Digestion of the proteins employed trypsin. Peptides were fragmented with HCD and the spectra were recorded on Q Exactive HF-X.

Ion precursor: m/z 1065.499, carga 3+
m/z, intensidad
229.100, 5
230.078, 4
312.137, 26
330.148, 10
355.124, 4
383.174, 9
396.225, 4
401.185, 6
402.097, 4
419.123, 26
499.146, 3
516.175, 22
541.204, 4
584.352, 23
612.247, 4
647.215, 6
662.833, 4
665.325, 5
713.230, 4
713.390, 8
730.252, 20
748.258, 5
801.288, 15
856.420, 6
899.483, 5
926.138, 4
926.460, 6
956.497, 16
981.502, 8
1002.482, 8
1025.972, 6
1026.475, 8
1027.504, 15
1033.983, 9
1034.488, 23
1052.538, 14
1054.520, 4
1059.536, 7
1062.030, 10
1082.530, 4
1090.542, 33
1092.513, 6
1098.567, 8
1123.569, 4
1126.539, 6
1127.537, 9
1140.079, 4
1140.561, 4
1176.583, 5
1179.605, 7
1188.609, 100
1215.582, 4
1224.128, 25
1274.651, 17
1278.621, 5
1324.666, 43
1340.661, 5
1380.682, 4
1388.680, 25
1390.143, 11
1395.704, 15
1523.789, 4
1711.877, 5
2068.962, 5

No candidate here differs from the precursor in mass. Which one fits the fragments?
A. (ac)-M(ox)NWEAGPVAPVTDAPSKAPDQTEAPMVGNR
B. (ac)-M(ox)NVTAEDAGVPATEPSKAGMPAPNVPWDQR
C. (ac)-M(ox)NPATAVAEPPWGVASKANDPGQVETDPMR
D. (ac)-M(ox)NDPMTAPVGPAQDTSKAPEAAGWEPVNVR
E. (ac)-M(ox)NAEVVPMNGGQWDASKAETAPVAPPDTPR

Candidate D: (ac)-M(ox)NDPMTAPVGPAQDTSKAPEAAGWEPVNVR. Per candidate, the matched b and y ions number 1 for A, 4 for B, 1 for C, 21 for D and 0 for E.

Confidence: 0.99
Peak identities: y(5) at 584.352 | y(6) at 713.390 | y(7) at 899.483 | y(8) at 956.497 | y(10) at 1098.567 | y(12) at 1324.666 | y(12)++ at 662.833 | y(13) at 1395.704 | y(14) at 1523.789 | y(16) at 1711.877 | y(20)++ at 1062.030 | y(21)++ at 1090.542 | y(22)++ at 1140.079 | y(23)++ at 1188.609 | y(24)++ at 1224.128 | y(25)++ at 1274.651 | y(27)++ at 1388.680 | y(29)+++ at 1002.482 | b(3) at 419.123 | b(4) at 516.175 | b(5) at 647.215 | b(6) at 748.258 | y(23)-H2O++ at 1179.605 | y(24)-NH3++ at 1215.582 | b(3)-CH4SO at 355.124 | b(3)-NH3 at 402.097 | b(4)-NH3 at 499.146 | b(6)-H2O at 730.252 | b(7)-H2O at 801.288 | internal PM at 229.100 | internal ND at 230.078 | internal PMT-H2O at 312.137 | internal PMT at 330.148 | internal PMTA at 401.185